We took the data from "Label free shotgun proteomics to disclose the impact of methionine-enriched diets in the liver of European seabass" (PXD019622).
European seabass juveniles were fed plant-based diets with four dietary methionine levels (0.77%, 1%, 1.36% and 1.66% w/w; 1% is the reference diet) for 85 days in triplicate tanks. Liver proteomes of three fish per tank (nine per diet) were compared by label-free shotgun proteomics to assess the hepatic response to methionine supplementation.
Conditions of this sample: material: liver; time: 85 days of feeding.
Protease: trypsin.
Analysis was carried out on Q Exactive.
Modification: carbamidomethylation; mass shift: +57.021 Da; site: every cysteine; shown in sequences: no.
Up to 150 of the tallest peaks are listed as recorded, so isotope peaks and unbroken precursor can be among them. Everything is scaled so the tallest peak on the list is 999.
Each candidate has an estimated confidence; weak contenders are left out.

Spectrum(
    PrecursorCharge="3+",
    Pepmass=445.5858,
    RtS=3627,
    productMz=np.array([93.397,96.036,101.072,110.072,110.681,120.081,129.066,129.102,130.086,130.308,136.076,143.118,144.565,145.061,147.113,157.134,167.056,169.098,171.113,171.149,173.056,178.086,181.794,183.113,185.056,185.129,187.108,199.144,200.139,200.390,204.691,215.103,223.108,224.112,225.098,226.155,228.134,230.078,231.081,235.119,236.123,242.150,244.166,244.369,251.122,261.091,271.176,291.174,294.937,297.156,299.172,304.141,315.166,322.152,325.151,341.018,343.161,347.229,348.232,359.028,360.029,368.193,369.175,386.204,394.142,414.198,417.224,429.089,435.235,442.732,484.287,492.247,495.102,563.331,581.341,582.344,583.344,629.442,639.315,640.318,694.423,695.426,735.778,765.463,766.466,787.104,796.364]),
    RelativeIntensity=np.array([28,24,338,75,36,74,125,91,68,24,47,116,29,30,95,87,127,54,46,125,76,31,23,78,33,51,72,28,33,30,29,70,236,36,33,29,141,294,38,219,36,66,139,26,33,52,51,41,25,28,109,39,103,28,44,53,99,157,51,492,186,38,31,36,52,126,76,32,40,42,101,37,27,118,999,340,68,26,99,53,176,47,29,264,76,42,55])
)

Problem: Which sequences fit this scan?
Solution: GAVDGGLAIPHSLK
Confidence: 0.99

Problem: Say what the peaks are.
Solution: 101.072 [a2], 110.072 [immonium H], 129.066 [b2], 129.102 [y1-H2O], 130.086 [y1-NH3], 143.118 [int(AV-CO)], 145.061 [int(DG-CO)], 147.113 [y1], 157.134 [int(LA-CO)], 171.113 [int(AV)], 173.056 [int(DG)], 185.129 [int(LA)], 187.108 [int(VD-CO)], 200.139 [a3], 215.103 [int(VD)], 225.098 [int(HS)], 228.134 [b3], 230.078 [int(DGG)], 231.081 [int(DGG) iso1], 235.119 [int(PH)], 236.123 [int(PH) iso1], 242.150 [int(GLA)], 291.174 [y5²⁺], 299.172 [int(GGLA)], 304.141 [int(PHS-H2O)], 315.166 [a4], 322.152 [int(PHS)], 325.151 [b4-H2O], 343.161 [b4], 347.229 [y3], 348.232 [y3 iso1], 435.235 [int(IPHS)], 484.287 [y4], 563.331 [y5-H2O], 581.341 [y5], 582.344 [y5 iso1], 583.344 [y5 iso2], 694.423 [y6], 695.426 [y6 iso1], 765.463 [y7], 766.466 [y7 iso1]